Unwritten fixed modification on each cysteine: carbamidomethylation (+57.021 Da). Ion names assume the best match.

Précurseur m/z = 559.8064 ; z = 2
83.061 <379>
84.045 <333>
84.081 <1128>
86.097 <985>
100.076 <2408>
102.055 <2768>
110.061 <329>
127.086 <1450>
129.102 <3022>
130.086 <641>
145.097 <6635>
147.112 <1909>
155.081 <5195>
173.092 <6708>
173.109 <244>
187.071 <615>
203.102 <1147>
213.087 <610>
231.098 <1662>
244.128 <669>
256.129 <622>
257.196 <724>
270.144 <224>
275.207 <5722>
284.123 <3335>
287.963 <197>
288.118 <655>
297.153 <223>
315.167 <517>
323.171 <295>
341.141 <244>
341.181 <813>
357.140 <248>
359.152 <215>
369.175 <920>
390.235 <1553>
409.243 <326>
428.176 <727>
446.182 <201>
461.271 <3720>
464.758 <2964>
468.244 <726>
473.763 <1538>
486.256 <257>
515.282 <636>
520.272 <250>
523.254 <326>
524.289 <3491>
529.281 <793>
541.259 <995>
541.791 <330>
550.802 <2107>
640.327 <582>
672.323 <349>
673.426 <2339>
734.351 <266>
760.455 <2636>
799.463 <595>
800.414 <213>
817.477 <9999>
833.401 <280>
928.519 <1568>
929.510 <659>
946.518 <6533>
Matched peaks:
- immonium E-H2O, 84.045
- immonium K-NH3, 84.081
- immonium L/I, 86.097
- immonium E, 102.055
- y1-H2O, 129.102
- y1-NH3, 130.086
- a2, 145.097
- y1, 147.112
- b2-H2O, 155.081
- b2, 173.092
- int. EG, 187.071
- int. TE-CO, 203.102
- int. TE-H2O, 213.087
- int. TE, 231.098
- int. DK, 244.128
- y2-H2O, 257.196
- y2, 275.207
- b3-H2O, 284.123
- int. TEG, 288.118
- int. ADK, 315.167
- b4, 359.152
- y3, 390.235
- y8++, 409.243
- b5-H2O, 428.176
- y4, 461.271
- y9-H2O++, 464.758
- y9++, 473.763
- y10-H2O++, 515.282
- y10++, 524.289
- b6-H2O, 541.259
- parent-H2O++, 550.802
- b7-H2O, 640.327
- y6, 673.426
- y7, 760.455
- y8-H2O, 799.463
- y8, 817.477
- y9, 946.518
Sequences that fit:
1. ATEGSIVADKK, almost certain
Mods: none; Theoretical neutral mass: 1117.5979 Da; Error: +0.3 ppm; Share of listed intensity explained: 85%; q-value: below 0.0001; Neutral mass: 1117.598 Da

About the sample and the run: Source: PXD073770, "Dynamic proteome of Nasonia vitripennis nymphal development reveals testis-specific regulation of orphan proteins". Sample: Nasonia vitripennis. enzyme=trypsin. Data acquired on Q Exactive HF.